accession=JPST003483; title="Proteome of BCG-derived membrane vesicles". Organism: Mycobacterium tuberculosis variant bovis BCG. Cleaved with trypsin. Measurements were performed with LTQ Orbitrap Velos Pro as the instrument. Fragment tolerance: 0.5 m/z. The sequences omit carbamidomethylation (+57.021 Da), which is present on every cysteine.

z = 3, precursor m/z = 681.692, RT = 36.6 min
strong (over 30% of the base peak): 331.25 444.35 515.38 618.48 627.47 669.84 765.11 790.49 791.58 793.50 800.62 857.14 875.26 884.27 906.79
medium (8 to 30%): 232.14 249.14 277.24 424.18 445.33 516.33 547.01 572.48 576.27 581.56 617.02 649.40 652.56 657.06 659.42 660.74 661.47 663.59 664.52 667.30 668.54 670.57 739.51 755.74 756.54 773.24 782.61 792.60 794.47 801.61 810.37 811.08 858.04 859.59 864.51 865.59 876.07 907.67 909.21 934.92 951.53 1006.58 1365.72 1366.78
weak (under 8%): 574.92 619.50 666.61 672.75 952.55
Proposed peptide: IYFGPVISNTSADYAIVGR, firm, 99%
Explained intensity: 72% | Cleavages seen: 12 of 18 | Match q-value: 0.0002 | Source protein: UPF0182 protein Rv3193c (Rv3193c, P9WFL3) | Protein positions: 491-509 | Taxon: Mycobacterium tuberculosis | Order taken from the database: I1-Y2, G4-I7, S8-T10
Peak annotations:
  232.14 y2
  249.14 a2
  277.24 b2
  331.25 y3
  424.18 b3
  444.35 y4
  445.33 y4 isotope
  515.38 y5
  516.33 y5 isotope
  547.01 b10(2+)
  574.92 y11-H2O(2+)
  581.56 b11-H2O(2+)
  617.02 b12-H2O(2+)
  618.48 y12-H2O(2+)
  627.47 y12(2+)
  649.40 a6
  659.42 b6-H2O
  661.47 y6-NH3
  765.11 b14(2+)
  790.49 b7
  791.58 b7 isotope
  793.50 y7
  794.47 y7 isotope
  800.62 b15(2+)
  810.37 y16(2+)
  857.14 b16(2+)
  859.59 b8-H2O
  864.51 y8
  865.59 y8 isotope
  884.27 y17(2+)
  906.79 b17(2+)
  934.92 b18(2+)
  951.53 y9
  952.55 y9 isotope
  1365.72 b13